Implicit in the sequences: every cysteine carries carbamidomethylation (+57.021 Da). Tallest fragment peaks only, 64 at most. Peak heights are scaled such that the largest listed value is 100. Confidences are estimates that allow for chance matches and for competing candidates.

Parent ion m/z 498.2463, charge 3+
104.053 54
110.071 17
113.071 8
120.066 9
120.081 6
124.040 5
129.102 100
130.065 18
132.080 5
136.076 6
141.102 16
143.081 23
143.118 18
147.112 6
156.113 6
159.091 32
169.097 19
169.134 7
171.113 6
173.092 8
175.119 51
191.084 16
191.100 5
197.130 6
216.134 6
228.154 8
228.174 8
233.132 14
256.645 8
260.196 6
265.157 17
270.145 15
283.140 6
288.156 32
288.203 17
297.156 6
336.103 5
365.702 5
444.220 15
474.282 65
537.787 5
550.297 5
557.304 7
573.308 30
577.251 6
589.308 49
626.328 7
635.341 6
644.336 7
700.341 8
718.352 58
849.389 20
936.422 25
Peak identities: 175.119 is y1 +R; 288.203 is y2 +L; 474.282 is y3 +W; 589.308 is y4 +D; 718.352 is y5 +E; 849.389 is y6 +M; 936.422 is y7 +S; 216.134 is b2 +SK; 444.220 is b5 +GNG; 557.304 is b6 +L; 644.336 is b7 +S; 700.341 is y5-H2O; 626.328 is b7-H2O; 143.118 is internal GL-CO; 171.113 is internal GL; 104.053 is M immonium; 159.091 is W immonium
Best match: SKGNGLSMEDWLR (0.99)
Modifications: none
Chemical formula: C63H101N19O21S
Precursor mass error: +2.0 ppm
Matched intensity: 49%
Bond coverage: 9 of 12
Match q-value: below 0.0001
Source protein: Lysine--tRNA ligase (lysS, B8GXH3)
Residues the ladder does not order: S1-K2, G3-G5

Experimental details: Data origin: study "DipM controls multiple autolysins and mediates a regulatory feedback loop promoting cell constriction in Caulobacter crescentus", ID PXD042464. Sample: Caulobacter vibrioides. Recorded for this sample: strain: NA1000 derivative; material: cells; extract: anti-FLAG co-immunoprecipitation after formaldehyde crosslinking. Protein cleavage by trypsin. Instrument = Q Exactive Plus; fragmentation = HCD.